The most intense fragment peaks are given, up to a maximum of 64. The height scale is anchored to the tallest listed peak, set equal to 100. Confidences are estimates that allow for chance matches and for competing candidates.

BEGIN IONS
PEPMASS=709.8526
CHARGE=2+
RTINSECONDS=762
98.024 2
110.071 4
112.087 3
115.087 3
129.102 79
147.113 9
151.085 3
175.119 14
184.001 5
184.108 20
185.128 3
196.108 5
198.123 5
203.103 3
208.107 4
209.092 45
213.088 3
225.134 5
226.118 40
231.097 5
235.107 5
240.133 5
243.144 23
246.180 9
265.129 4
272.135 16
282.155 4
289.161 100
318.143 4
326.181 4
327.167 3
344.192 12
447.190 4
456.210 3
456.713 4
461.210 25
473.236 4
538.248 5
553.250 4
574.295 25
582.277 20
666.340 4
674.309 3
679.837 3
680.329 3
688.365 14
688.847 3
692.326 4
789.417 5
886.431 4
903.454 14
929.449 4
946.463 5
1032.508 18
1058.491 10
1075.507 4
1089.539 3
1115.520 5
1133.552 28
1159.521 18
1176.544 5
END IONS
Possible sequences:
* NKTEN[+0.9840]TRLGDNR 0.55
* NKTENTR[+0.9840]LGDNR 0.10
Observed mass: 1417.691 Da
Ion assignments (top candidate): imm(R-17) = 112.09 | y1 = 175.12 | internal-TE-28 = 203.10 | internal-TE-18 = 213.09 | b2-18 = 225.13 | b2-17 = 226.12 | internal-TE = 231.10 | b2 = 243.14 | y2-17 = 272.14 | y2 = 289.16 | b3-18 = 326.18 | b3-17 = 327.17 | b3 = 344.19 | b4-17 = 456.21 | y4 = 461.21 | b4 = 473.24 | y5 = 574.30 | y8-17 = 929.45 | y8 = 946.46 | y9-17 = 1058.49 | y9 = 1075.51 | y10-17 = 1159.52 | y10 = 1176.54

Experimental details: Material from Homo sapiens was analysed. Sample details: material: skin, hip; extract: cellular fraction (NaCl/CHAPS). Protein digestion was performed with trypsin. Instrument = LTQ Orbitrap Velos.